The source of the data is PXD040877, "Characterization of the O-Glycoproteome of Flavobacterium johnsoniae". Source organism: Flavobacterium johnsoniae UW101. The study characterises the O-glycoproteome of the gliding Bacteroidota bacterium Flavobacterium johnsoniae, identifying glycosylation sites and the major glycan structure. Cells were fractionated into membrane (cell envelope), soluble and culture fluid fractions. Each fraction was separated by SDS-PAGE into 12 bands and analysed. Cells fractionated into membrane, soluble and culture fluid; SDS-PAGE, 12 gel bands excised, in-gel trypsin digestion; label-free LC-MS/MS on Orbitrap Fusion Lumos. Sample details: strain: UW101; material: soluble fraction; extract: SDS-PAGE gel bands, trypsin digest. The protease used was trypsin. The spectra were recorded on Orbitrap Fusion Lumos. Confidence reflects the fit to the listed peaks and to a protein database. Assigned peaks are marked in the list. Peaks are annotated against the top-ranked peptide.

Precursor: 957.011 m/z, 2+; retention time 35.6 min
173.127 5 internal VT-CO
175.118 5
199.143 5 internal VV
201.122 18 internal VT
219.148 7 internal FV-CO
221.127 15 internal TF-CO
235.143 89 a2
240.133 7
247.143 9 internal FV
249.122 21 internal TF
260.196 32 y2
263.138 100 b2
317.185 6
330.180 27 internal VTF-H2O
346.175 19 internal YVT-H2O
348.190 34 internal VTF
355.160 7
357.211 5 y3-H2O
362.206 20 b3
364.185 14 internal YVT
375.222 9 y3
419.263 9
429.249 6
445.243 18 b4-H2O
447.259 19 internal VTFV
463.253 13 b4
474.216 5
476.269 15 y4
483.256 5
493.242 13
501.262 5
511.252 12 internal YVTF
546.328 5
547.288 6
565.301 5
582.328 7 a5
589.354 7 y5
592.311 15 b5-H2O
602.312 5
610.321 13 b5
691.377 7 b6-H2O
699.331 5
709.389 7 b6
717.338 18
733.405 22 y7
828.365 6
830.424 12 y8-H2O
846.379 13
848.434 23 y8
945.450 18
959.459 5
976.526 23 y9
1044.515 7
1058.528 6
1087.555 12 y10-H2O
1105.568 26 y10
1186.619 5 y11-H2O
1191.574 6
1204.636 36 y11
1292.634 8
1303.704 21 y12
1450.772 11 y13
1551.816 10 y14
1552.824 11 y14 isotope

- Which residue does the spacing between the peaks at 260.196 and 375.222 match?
  The step is 115.026; aspartate (D) has residue mass 115.027 and matches it.

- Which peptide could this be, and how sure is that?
  VYVTFVVEKDGSLTDIK, firm, 99%

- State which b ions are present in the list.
  b2, b3, b4, b5 and b6.

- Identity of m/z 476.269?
  m/z 476.269 is y4: the last 4 residues (TDIK), charge 1+.